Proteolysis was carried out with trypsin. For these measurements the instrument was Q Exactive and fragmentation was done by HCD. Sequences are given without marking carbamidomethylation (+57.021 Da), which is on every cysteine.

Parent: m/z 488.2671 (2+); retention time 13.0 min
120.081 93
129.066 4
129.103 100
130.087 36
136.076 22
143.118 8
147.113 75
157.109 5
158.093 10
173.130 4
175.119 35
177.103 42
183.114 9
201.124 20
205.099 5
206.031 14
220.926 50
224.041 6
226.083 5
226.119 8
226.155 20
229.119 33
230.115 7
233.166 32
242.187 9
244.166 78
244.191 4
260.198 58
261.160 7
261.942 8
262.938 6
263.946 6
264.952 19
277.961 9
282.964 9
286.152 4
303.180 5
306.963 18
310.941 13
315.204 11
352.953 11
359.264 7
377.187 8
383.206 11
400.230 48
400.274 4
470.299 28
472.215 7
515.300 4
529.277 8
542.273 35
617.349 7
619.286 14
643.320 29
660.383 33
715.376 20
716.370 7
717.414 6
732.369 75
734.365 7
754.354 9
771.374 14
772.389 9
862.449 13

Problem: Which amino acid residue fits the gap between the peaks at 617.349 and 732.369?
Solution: The gap equals 115.020 and corresponds to aspartate (D), which has a residue mass of 115.027.

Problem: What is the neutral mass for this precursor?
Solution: Subtract 1.00728 from the m/z and multiply the result by 2: 974.520 Da.

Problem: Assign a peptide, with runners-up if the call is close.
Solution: IFAERDPK
Conf.: confident, 99%

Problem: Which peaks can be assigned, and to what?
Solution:
ion	m/z
y1	147.11
y2	244.17
y4	515.30
y6	715.38
y7	862.45
b2	261.16
b5	617.35
b6	732.37
y1-H2O	129.10
y1-NH3	130.09
y2-H2O	226.16
a2	233.17
int. AERD	472.22
immonium F	120.08